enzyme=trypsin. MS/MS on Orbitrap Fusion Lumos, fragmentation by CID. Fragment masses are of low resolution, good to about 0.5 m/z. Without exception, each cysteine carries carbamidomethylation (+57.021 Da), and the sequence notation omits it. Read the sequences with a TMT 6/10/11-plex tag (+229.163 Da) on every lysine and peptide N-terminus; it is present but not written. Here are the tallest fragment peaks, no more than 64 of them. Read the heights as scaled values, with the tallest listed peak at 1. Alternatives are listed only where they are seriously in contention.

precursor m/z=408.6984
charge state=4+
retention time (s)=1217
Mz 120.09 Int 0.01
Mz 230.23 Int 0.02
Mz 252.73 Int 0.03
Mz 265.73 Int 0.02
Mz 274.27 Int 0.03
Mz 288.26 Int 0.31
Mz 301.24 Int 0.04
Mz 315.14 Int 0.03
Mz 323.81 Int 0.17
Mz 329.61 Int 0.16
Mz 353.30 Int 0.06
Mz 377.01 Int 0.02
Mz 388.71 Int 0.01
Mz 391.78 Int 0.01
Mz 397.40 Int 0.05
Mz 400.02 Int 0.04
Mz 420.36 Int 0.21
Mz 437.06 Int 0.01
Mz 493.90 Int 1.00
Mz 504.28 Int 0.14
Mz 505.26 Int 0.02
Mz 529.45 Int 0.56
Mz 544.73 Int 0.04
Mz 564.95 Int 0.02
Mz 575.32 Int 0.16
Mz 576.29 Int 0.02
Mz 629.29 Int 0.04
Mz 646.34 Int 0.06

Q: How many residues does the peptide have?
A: 12 residues in total.

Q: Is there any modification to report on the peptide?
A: No, there is none to report.

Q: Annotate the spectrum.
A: y3++ +FHR 230.23 | y7++ 420.36 | y8++ +F 493.90 | y8+++ 329.61 | y9++ +A 529.45 | y9+++ 353.30 | y10+++ +A 377.01 | b2 +CN 504.28 | b3 +A 575.32 | b4 +A 646.34 | b4-NH3 629.29 | b4++ or y8-H2O+++ 323.81 | imm. F 120.09 | b2 13C 505.26 | b3 13C 576.29

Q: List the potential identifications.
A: CNAAFGAHDFHR (prob. 0.99)

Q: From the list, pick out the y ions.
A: y3, y7, y8, y9 and y10.